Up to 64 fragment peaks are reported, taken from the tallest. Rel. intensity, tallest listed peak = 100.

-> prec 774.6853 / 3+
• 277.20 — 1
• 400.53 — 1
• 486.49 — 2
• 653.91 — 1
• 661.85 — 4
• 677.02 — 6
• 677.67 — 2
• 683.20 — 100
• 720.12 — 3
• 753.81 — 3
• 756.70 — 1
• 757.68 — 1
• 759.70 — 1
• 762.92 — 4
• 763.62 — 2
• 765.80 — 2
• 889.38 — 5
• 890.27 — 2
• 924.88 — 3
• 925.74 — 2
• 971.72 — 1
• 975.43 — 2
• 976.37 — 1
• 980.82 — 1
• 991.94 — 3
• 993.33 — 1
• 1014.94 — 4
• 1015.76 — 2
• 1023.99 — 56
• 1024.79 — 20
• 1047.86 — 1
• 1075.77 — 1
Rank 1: FEPTAGYHWFDGDGM(ox)LHGLR (fairly confident, 90%)
Molecular formula: C106H144N28O30S
Monoisotopic mass: 2321.0324 Da
Bond coverage: 3 of 19
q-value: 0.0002
Measured neutral mass: 2321.034 Da
Residues whose order the peaks leave open: F1-P3, G6-R20
Interpreted peaks: [(889.38, "y15++"), (924.88, "y16++"), (975.43, "y17++")]

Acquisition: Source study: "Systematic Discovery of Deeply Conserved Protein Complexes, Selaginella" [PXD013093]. The sample was obtained from Selaginella moellendorffii. Conditions of this sample: run type: fraction series; material: green tissue; extract: native protein extract, size exclusion chromatography; fraction: SEC fraction 20. Digestion protease: trypsin. The measurements were made on Orbitrap Fusion Lumos. MS2 resolution: low (0.5 m/z tolerance).